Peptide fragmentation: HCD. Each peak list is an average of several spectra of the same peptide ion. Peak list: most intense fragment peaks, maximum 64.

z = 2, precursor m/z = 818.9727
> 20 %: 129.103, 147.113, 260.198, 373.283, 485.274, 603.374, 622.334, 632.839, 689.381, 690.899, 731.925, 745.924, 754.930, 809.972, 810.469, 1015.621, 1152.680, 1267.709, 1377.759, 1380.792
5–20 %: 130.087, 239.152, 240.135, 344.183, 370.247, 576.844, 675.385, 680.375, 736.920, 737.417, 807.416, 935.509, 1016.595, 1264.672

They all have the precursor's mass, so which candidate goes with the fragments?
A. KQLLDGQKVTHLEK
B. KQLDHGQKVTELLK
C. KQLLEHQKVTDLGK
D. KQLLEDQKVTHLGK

B.

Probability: 0.99
Matched peaks:
mz,ion
129.103,y1-H2O+
130.087,y1-NH3+
147.113,y1+
239.152,b2-H2O+
240.135,b2-NH3+
260.198,y2+
344.183,internal-TEL
370.247,b3+
373.283,y3+
485.274,b4+
576.844,y10++
603.374,y5+
622.334,b5+
632.839,b11++
680.375,b12-H2O++
689.381,b12++
690.899,y12++
736.920,b13-H2O++
737.417,b13-NH3++
745.924,b13++
754.930,y13++
807.416,b7+
809.972,p-H2O++
810.469,p-NH3++
935.509,b8+
1015.621,y9+
1152.680,y10+
1264.672,b11+
1267.709,y11+
1377.759,b12+
1380.792,y12+